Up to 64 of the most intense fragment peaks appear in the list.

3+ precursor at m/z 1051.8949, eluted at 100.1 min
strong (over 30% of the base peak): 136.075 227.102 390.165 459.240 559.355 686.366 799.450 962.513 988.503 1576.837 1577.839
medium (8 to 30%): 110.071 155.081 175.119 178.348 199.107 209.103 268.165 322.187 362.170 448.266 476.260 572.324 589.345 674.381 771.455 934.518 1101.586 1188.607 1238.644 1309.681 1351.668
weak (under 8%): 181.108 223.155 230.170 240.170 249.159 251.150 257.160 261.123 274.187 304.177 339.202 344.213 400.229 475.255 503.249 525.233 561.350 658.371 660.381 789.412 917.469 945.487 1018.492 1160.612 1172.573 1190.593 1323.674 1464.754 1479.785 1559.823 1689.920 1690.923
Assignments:
175.119	y1
274.187	y2
559.355	y5
674.381	y6
789.412	y7
917.469	y8
988.503	y9
1101.586	y10
1238.644	y11
1309.681	y12
1479.785	y14
1576.837	y15
1689.920	y16
344.213	b1
459.240	b2
572.324	b3
686.366	b4
799.450	b5
962.513	b6
1188.607	b8
1351.668	b9
1464.754	b10
1577.839	b11
257.160	y2-NH3
945.487	b6-NH3
1559.823	b11-H2O
658.371	a4
771.455	a5
934.518	a6
1160.612	a8
1323.674	a9
155.081	internal PG
181.108	internal AH-CO
199.107	internal PE-CO
209.103	internal AH
223.155	internal HL-CO
227.102	internal PE
251.150	internal HL
261.123	internal YP
268.165	internal LPG
322.187	internal IAH
339.202	internal PGIA
390.165	internal YPE
476.260	internal PGIAH
503.249	internal IYPE
589.345	internal PGIAHL
110.071	imm H
136.075	imm Y
230.170	tag ion
1690.923	y16 isotope
Leading candidate: [TMT6plex]-NDINIYPEYILPGIAHLAQDDATIVR (firm, 99%)
Molecular formula: C140[13C]4H226N35[15N]O43
Calculated mass: 3152.6709 Da
Precursor mass error: -2.5 ppm
Matched intensity: 93%
Bond coverage: 21 of 25
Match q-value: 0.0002
Protein's organism: Homo sapiens

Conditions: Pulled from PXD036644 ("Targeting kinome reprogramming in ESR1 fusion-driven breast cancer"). The study's record names Homo sapiens and Mus musculus. Sample details: material: patient-derived xenograft tumor; clinical group: ER-positive breast cancer; fraction: 05. The digestion used trypsin. Instrument: LTQ Orbitrap, HCD.